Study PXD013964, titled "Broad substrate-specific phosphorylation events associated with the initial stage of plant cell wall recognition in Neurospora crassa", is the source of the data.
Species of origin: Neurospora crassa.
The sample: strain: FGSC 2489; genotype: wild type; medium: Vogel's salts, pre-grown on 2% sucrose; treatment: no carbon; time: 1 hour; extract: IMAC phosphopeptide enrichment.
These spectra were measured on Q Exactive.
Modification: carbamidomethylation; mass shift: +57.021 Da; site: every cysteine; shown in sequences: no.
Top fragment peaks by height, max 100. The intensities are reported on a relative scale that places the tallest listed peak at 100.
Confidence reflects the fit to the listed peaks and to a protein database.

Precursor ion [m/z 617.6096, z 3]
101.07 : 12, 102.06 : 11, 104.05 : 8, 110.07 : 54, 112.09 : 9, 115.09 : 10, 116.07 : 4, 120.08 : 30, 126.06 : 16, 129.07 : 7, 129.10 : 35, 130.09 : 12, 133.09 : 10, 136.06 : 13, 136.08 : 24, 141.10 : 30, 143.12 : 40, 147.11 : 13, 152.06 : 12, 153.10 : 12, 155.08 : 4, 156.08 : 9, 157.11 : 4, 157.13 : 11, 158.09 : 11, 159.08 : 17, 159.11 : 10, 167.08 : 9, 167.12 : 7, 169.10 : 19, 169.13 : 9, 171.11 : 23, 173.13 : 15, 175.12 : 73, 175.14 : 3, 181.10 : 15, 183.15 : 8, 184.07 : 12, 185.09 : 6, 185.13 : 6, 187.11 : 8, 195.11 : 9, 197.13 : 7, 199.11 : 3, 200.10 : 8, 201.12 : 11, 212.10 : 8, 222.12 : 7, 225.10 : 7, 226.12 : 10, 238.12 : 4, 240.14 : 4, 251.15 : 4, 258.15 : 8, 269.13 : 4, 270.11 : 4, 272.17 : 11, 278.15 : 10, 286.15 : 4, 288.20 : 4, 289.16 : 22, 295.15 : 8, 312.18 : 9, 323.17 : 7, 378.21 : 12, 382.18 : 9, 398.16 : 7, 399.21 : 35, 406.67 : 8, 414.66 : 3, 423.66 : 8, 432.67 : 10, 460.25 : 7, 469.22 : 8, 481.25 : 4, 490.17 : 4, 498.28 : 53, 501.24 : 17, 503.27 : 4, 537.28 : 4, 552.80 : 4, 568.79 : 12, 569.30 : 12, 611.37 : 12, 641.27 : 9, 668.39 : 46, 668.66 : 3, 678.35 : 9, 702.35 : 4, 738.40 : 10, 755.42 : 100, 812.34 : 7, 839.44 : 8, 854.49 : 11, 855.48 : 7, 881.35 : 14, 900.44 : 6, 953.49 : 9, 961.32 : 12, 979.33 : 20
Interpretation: ERNS(ph)GDNGSVSGIVSHR, probability 0.95 / ERNSGDNGS(ph)VSGIVSHR, probability 0.05
Modifications: phosphorylation on S4 | Elemental formula: C69H116N27O31P | Theoretical neutral mass: 1849.8068 Da | Matched intensity: 49% | Measured neutral mass: 1849.807 Da
Peaks accounted for (first sequence): y(1) (175.12) | y(2) (312.18) | y(3) (399.21) | y(4) (498.28) | y(5) (611.37) | y(6) (668.39) | y(7) (755.42) | y(7)²⁺ (378.21) | y(8) (854.49) | b(2) (286.15) | y(1)-H2O (157.11) | y(1)-NH3 (158.09) | y(2)-NH3 (295.15) | y(4)-NH3 (481.25) | y(7)-NH3 (738.40) | b(2)-NH3 (269.13) | b(3)-H2O (382.18) | b(4)-H3PO4 (469.22) | b(6)-H3PO4 (641.27) | b(8)-H3PO4²⁺ (406.67) | b(9)-H2O (979.33) | b(9)-H2O²⁺ (490.17) | a(1) (102.06) | int. GI-CO (143.12) | int. SV-CO (159.11) | int. SV-H2O (169.10) | int. GI (171.11) | int. SV (187.11) | int. SH (225.10) | int. SGI-H2O (240.14) | int. SGI (258.15) | imm. H (110.07) | imm. R-NH3 (112.09) | y(8) 13C (855.48)